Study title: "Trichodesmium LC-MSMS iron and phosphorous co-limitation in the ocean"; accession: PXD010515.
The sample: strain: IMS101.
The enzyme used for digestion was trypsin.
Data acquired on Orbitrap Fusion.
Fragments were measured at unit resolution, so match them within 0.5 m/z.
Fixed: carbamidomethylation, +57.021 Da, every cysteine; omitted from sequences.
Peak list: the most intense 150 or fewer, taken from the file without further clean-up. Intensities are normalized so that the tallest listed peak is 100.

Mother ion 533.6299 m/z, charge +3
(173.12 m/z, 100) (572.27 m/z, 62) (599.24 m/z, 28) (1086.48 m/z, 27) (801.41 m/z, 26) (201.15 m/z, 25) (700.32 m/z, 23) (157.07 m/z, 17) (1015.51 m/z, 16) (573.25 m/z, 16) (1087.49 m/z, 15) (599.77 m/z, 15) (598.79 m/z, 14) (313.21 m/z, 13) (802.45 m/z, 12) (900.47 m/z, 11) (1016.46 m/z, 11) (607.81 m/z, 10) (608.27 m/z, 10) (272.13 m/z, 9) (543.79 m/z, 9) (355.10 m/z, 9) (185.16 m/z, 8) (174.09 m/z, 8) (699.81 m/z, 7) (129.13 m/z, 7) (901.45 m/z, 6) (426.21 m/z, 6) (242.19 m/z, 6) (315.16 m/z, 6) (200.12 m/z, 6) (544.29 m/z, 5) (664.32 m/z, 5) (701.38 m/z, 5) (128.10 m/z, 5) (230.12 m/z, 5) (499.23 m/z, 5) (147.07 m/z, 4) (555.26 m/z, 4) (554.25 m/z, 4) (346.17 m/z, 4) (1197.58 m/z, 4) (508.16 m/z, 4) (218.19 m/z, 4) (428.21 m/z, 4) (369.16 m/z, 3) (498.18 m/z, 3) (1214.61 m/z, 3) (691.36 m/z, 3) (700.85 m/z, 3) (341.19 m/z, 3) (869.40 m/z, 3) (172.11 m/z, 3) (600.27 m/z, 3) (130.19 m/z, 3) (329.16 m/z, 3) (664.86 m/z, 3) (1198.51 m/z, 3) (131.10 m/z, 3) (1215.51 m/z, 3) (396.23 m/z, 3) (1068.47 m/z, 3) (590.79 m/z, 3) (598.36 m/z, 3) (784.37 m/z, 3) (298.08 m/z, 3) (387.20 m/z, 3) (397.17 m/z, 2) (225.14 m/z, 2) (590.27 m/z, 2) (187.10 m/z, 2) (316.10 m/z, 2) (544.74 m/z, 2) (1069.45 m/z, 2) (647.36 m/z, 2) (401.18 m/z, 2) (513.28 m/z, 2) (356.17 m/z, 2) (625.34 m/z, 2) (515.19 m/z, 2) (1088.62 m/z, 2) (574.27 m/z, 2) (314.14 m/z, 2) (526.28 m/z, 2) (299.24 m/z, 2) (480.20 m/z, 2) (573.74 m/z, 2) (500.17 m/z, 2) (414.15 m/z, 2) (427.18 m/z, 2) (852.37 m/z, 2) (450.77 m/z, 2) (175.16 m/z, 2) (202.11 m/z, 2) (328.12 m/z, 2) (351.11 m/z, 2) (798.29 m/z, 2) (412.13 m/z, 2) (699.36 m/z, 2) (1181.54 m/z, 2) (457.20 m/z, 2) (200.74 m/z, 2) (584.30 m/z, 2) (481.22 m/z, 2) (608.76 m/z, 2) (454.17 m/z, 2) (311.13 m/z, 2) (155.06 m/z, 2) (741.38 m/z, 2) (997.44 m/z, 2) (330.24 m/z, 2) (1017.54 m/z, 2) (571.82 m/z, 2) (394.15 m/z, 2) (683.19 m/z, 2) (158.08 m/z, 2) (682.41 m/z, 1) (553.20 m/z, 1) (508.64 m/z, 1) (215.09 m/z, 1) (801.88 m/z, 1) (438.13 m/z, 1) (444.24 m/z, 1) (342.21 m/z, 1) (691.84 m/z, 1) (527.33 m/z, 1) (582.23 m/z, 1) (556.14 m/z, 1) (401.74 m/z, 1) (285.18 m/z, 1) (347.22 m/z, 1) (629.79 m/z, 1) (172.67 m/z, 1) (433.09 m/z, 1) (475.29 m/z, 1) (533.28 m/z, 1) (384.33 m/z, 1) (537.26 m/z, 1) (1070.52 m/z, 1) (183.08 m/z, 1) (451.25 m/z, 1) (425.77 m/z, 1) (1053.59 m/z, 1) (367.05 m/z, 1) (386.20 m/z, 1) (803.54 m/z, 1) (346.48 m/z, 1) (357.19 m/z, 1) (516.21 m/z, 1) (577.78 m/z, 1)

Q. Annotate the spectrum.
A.
* 147.07 = y1
* 173.12 = a2
* 200.12 = y2-18
* 201.15 = b2
* 218.19 = y2
* 272.13 = b3
* 329.16 = y3-17
* 346.17 = y3
* 401.18 = y7(2+)
* 513.28 = b5
* 543.79 = y10(2+)
* 555.26 = y5-17
* 556.14 = y5-17 iso1
* 572.27 = y5
* 573.25 = y5 iso1
* 598.79 = y11-18(2+)
* 607.81 = y11(2+)
* 664.32 = y12(2+)
* 699.81 = y13(2+)
* 801.41 = y7
* 900.47 = y8
* 901.45 = y8 iso1
* 1015.51 = y9
* 1016.46 = y9 iso1
* 1086.48 = y10
* 1087.49 = y10 iso1
* 1197.58 = y11-17
* 1198.51 = y11-17 iso1
* 1214.61 = y11
* 1215.51 = y11 iso1

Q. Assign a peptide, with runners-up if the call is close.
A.
- SIALQADVTKPEQAK, high, 99%

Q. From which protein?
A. Dihydropteridine reductase (Tery_0696, Q118E3), residues 54 to 68.

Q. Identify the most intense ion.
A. The peak at m/z 173.12 is the ion a2, which here means the first 2 residues (SI), charge 1+, minus CO.

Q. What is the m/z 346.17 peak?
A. Assignment for m/z 346.17: y3, i.e. the last 3 residues (QAK), charge 1+.

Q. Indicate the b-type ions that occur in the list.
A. b2, b3 and b5.